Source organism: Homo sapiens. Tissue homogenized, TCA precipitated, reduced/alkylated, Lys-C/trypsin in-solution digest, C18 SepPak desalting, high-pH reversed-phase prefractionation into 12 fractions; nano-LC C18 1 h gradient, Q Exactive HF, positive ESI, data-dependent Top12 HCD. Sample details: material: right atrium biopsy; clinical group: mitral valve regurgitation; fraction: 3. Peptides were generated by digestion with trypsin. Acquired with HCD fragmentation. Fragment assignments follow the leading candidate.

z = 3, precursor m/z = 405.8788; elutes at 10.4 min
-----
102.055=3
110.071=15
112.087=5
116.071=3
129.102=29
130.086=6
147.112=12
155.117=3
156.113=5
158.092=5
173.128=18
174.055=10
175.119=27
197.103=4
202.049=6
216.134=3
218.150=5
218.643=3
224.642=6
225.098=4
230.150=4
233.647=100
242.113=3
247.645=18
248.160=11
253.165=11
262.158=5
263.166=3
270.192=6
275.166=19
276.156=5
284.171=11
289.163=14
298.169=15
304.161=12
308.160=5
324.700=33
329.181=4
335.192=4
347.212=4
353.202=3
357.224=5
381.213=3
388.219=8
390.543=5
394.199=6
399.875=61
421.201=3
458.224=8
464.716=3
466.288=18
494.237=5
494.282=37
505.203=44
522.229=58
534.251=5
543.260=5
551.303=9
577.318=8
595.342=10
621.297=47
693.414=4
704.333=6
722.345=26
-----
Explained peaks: 102.055 (immonium E); 110.071 (immonium H); 112.087 (immonium R-NH3); 158.092 (y1-NH3); 175.119 (y1); 197.103 (internal-SH-CO); 225.098 (internal-SH); 247.645 (b4 2+); 253.165 (b2-NH3); 270.192 (b2); 289.163 (b5-H2O 2+); 298.169 (b5 2+); 304.161 (y2); 357.224 (b3); 399.875 (precursor-H2O 3+); 421.201 (y6-H2O 2+); 464.716 (y7-H2O 2+); 466.288 (a4); 494.282 (b4); 505.203 (y3-NH3); 522.229 (y3); 543.260 (y8-NH3 2+); 577.318 (b5-H2O); 621.297 (y4); 704.333 (y5-H2O); 722.345 (y5)
Candidate sequences:
- LRSHTVW(diox)ER | 90%
Molecular formula: C52H82N18O16
Calculated mass: 1214.6156 Da
Matched intensity: 54%
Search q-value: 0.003
Protein's organism: Homo sapiens
Precursor neutral mass: 1214.615 Da
Residues whose order the peaks leave open: L1-R2